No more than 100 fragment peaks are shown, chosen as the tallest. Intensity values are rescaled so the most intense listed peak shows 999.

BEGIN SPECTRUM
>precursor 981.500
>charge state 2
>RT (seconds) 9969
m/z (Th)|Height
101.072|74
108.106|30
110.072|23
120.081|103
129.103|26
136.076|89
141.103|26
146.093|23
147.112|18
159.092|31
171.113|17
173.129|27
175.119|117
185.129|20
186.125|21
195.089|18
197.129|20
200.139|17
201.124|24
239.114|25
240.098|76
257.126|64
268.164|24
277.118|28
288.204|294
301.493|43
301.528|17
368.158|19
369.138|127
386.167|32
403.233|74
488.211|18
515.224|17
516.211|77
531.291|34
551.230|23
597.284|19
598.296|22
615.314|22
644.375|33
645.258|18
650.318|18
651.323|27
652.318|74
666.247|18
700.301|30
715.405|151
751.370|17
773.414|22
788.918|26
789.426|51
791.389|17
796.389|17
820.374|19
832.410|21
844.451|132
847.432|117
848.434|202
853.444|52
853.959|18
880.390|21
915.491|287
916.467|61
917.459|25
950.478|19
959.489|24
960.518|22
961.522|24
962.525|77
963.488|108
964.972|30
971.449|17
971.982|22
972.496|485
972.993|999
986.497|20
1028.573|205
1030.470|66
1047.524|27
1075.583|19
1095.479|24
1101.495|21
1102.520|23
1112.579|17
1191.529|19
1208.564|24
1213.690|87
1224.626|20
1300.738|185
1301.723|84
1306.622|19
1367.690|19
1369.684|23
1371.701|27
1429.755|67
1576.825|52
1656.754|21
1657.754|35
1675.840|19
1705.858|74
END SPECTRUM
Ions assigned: 175.119 -> y1; 288.204 -> y2; 403.233 -> y3; 531.291 -> y4; 644.375 -> y5; 715.405 -> y6; 844.451 -> y7; 915.491 -> y8; 1028.573 -> y9; 1213.690 -> y10; 1300.738 -> y11; 1429.755 -> y12; 1576.825 -> y13; 788.918 -> y13(2+); 1705.858 -> y14; 853.444 -> y14(2+); 917.459 -> y15(2+); 257.126 -> b2; 386.167 -> b3; 1047.524 -> b8; 239.114 -> b2-H2O; 240.098 -> b2-NH3; 368.158 -> b3-H2O; 369.138 -> b3-NH3; 515.224 -> b4-H2O; 516.211 -> b4-NH3; 645.258 -> b5-NH3; 1030.470 -> b8-NH3; 1656.754 -> b14-H2O; 1657.754 -> b14-NH3; 101.072 -> a1; 972.496 -> precursor-H2O(2+); 972.993 -> precursor-NH3(2+); 185.129 -> internal LA; 277.118 -> internal EF; 120.081 -> F immonium
Top hit: QQEFESK[Carbamidomethyl]LAEALQDLR - very likely
Monoisotopic mass: 1960.9854 Da
Intensity explained: 67%
Measured neutral mass: 1960.985 Da
Residues the ladder does not order: none

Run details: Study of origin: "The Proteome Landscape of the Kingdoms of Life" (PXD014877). Experimental condition: organism: Gallus gallus; fraction: high-pH fraction 7. Enzyme: trypsin. Data were collected with HCD fragmentation on Q Exactive.